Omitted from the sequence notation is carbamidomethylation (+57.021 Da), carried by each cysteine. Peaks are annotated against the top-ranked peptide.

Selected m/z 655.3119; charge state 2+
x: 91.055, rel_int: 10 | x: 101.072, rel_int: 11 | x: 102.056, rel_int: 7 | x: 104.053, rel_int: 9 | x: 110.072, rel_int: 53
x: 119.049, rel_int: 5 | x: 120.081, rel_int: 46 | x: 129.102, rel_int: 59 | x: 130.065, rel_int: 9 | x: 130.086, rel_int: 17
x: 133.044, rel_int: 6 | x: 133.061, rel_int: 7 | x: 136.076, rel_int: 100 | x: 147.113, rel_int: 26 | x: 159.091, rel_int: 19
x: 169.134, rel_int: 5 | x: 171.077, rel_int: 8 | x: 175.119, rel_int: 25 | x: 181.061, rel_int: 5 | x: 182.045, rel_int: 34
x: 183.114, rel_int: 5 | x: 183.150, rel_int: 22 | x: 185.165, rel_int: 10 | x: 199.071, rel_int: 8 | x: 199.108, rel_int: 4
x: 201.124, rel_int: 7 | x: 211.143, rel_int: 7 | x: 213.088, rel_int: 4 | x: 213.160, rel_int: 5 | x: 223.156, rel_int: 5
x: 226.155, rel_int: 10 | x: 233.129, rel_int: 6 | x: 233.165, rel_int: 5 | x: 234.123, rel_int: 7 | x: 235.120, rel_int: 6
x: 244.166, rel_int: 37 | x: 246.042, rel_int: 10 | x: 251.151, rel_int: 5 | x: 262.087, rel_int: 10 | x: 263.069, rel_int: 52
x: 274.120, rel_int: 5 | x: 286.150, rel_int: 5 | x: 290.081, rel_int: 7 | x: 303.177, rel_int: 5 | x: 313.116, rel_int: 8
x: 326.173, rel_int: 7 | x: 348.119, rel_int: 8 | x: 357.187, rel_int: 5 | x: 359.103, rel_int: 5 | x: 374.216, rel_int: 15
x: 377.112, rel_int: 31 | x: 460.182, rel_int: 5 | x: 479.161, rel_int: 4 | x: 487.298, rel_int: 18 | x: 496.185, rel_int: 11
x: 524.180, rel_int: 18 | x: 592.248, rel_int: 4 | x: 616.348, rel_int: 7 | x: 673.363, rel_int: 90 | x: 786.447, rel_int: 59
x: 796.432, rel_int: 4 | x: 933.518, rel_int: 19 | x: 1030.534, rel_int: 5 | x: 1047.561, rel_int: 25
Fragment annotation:
m/z 175.119: y1
m/z 303.177: y2
m/z 374.216: y3
m/z 487.298: y4
m/z 616.348: y5
m/z 673.363: y6
m/z 786.447: y7
m/z 933.518: y8
m/z 1047.561: y9
m/z 263.069: b2
m/z 377.112: b3
m/z 524.180: b4
m/z 286.150: y2-NH3
m/z 357.187: y3-NH3
m/z 1030.534: y9-NH3
m/z 199.071: b2-CH4SO
m/z 313.116: b3-CH4SO
m/z 359.103: b3-H2O
m/z 460.182: b4-CH4SO
m/z 496.185: a4
m/z 262.087: internal M[Oxidation]N
m/z 101.072: imm(Q)
m/z 102.056: imm(E)
m/z 104.053: imm(M)
m/z 120.081: imm(F)
Top candidate: DM[Oxidation]NFIGEIAQR
Est. probability: 99%
Runners-up: none
Elemental formula: C55H88N16O19S | Monoisotopic mass: 1308.6132 Da | Mass error: -3.0 ppm | Share of listed intensity explained: 47% | Backbone bonds with an ion: 9 of 10 | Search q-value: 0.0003 | Observed mass: 1308.609 Da | Residues the ladder does not order: D1-M2

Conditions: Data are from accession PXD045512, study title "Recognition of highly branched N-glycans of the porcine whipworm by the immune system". In terms of species, the sample is from Trichuris suis. Protease: trypsin. Mass spectrometer used: Q Exactive.